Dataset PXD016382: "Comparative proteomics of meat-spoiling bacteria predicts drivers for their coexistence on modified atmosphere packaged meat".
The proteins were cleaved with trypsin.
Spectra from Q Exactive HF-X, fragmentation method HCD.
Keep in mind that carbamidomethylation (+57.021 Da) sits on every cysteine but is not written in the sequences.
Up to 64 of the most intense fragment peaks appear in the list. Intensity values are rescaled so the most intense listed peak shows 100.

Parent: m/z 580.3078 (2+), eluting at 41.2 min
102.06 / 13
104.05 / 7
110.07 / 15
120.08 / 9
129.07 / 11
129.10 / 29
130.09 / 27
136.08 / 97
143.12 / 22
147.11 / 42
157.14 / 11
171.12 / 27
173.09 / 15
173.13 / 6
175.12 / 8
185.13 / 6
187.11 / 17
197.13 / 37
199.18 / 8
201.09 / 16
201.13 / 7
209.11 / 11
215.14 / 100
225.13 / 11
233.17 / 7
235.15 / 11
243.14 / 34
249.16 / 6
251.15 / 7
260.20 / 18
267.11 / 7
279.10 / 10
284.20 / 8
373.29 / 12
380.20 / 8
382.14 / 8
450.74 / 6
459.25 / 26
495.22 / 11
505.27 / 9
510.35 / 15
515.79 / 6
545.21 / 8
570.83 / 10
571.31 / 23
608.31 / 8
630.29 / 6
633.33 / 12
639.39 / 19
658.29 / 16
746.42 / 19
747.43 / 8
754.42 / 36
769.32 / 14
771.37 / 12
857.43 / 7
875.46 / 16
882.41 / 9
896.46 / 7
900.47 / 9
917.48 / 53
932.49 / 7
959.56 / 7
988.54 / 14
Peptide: ELYDEHLLK, 90%
Backbone bonds with an ion: 8 of 8
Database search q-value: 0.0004
Protein match: ParA family protein (RAK27_18570, A0AAW9K8Z1)
Species: Carnobacterium maltaromaticum
Observed mass: 1158.601 Da
Peak labels: y_1 at 147.11 | y_2 at 260.20 | y_3 at 373.29 | y_4 at 510.35 | y_5 at 639.39 | y_6 at 754.42 | y_7 at 917.48 | y_7^2 at 459.25 | y_8^2 at 515.79 | b_2 at 243.14 | y_1-H2O at 129.10 | y_1-NH3 at 130.09 | b_2-H2O at 225.13 | b_6-H2O at 769.32 | b_7-H2O at 882.41 | a_1 at 102.06 | a_2 at 215.14 | precursor-H2O^2 at 571.31 | HL internal at 251.15 | EH internal at 267.11 | YD internal at 279.10 | EHL internal at 380.20 | DEH internal at 382.14 | YDEH internal at 545.21 | H immonium at 110.07 | Y immonium at 136.08
Probable second peptide in the scan: VALEIQADATK/2 at m/z 579.83, with b_2 at 171.12 | b_3 at 284.20 | y_5 at 505.27 | y_6 at 633.33 | y_7 at 746.42 | y_8 at 875.46 | y_9 at 988.54